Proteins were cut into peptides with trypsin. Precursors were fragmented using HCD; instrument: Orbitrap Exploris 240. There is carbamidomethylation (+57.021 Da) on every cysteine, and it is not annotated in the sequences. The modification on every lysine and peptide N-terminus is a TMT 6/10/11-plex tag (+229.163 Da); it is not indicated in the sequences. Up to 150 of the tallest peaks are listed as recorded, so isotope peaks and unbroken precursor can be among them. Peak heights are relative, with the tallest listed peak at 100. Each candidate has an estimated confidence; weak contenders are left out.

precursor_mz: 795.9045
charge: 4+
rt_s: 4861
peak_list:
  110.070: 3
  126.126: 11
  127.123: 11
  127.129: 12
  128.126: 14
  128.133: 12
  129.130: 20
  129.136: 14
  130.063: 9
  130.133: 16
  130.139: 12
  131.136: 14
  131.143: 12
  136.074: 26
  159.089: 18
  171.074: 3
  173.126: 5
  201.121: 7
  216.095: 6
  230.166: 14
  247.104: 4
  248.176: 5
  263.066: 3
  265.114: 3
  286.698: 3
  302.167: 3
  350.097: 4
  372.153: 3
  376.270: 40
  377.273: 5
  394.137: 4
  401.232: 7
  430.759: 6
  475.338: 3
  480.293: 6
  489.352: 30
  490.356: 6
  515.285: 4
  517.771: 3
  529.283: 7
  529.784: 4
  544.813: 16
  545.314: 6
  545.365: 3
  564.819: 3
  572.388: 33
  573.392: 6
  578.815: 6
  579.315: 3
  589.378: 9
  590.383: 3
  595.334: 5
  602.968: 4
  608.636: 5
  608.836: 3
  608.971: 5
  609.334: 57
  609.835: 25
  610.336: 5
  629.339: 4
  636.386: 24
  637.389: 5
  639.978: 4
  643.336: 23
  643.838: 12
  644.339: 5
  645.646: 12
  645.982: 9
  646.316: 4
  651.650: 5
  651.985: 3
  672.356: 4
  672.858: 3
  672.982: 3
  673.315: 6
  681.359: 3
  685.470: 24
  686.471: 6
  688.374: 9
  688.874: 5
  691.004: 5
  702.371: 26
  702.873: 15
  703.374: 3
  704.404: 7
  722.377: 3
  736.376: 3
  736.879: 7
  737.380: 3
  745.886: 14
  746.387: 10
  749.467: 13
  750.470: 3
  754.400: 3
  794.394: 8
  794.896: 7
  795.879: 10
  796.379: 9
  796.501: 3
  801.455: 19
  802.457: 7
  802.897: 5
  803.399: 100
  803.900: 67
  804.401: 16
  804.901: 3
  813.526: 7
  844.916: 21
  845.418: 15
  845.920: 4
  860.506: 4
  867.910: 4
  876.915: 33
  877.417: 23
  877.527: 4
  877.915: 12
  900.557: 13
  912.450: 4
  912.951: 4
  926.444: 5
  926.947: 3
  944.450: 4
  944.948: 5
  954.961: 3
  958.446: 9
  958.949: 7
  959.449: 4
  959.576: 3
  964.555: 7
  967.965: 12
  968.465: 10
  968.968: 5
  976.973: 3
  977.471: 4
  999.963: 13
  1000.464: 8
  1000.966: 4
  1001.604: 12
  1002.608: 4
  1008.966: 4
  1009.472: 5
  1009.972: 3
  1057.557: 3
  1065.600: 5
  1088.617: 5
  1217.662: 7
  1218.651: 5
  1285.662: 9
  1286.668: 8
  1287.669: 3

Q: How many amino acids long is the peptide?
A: 21 residues.

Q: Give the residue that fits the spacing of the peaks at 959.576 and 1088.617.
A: Gap 129.041: glutamate (E), residue mass 129.043.

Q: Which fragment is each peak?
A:
- 126.13: reporter
- 127.12: reporter
- 127.13: reporter
- 128.13: reporter
- 128.13: reporter
- 129.13: reporter
- 129.14: reporter
- 130.13: reporter
- 130.14: reporter
- 131.14: reporter
- 131.14: reporter
- 136.07: Imm-Y
- 159.09: Imm-W
- 173.13: TV-CO internal
- 201.12: TV internal
- 216.10: SQ internal
- 230.17: cleaved tag
- 247.10: YT-H2O internal
- 263.07: DM[Oxidation] internal
- 265.11: YT internal
- 302.17: TVT internal
- 350.10: SDM[Oxidation] internal
- 376.27: y1
- 377.27: y1 iso1
- 430.76: b4²⁺
- 480.29: b5²⁺
- 489.35: y2
- 490.36: y2 iso1
- 544.81: b6²⁺
- 545.31: b6²⁺ iso1
- 572.39: y3-CH4SO
- 573.39: y3-CH4SO iso1
- 609.33: b7²⁺
- 609.84: b7²⁺ iso1
- 610.34: b7²⁺ iso2
- 636.39: y3
- 637.39: y3 iso1
- 685.47: y4-CH4SO
- 686.47: y4-CH4SO iso1
- 702.37: b8²⁺
- 702.87: b8²⁺ iso1
- 703.37: b8²⁺ iso2
- 736.88: b9-H2O²⁺
- 737.38: b9-H2O²⁺ iso1
- 745.89: b9²⁺
- 746.39: b9²⁺ iso1
- 749.47: y4
- 750.47: y4 iso1
- 803.40: b10²⁺
- 803.90: b10²⁺ iso1
- 804.40: b10²⁺ iso2
- 804.90: b10²⁺ iso3
- 813.53: y5-CH4SO
- 860.51: b4
- 867.91: b11-H2O²⁺
- 876.92: b11²⁺
- 877.42: b11²⁺ iso1
- 877.53: y5
- 877.92: b11²⁺ iso2
- 900.56: y6-CH4SO
- 958.45: b12²⁺
- 958.95: b12²⁺ iso1
- 959.45: b12²⁺ iso2
- 959.58: b5
- 964.56: y6
- 999.96: b13-H2O²⁺
- 1000.46: b13-H2O²⁺ iso1
- 1000.97: b13-H2O²⁺ iso2
- 1001.60: y7-CH4SO
- 1002.61: y7-CH4SO iso1
- 1008.97: b13²⁺
- 1009.47: b13²⁺ iso1
- 1009.97: b13²⁺ iso2
- 1065.60: y7
- 1088.62: b6
- 1217.66: b7

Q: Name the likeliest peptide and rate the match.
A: GKSEVEEWSDM[Oxidation]YTVTSQLM[Oxidation]LK
Estimated probability: 99%
Also possible: none in contention

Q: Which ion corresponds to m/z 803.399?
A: m/z 803.399 represents b10²⁺, namely the first 10 residues (GKSEVEEWSD), charge 2+.